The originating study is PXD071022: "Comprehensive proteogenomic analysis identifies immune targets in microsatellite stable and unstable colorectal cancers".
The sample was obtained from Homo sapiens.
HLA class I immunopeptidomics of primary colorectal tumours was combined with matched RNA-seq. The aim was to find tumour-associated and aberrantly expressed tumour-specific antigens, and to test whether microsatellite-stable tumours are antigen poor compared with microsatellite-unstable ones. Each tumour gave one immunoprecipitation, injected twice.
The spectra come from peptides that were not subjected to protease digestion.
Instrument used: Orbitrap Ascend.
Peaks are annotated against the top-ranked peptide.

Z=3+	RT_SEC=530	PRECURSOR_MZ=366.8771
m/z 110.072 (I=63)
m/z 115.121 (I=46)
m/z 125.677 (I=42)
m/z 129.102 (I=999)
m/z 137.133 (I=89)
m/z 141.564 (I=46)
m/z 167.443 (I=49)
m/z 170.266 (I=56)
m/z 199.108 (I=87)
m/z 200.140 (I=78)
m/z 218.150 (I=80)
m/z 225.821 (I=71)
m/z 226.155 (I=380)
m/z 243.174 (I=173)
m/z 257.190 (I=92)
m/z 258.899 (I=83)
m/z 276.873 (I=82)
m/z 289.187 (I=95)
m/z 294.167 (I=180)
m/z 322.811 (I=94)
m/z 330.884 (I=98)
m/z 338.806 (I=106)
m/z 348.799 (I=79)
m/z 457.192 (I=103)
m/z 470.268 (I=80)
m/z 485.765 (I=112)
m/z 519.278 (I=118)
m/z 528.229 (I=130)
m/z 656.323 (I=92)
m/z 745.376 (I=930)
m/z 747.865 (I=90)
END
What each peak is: 218.150 = y2 +KA | 289.187 = y3 +A | 519.278 = y5 +TE | 745.376 = y7 +PE | 485.765 = y9(2+) +PK | 226.155 = b2 +KP | 200.140 = y2-H2O | 457.192 = int(PETE) | 528.229 = int(PETEA) | 656.323 = int(PETEAK)
Sequences that fit: {"KPKPETEAKA": 0.99}
Modified residues: none; Error: +1.3 ppm; Bond coverage: 6 of 9; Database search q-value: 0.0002; Protein's organism: Homo sapiens; Neutral mass: 1097.609 Da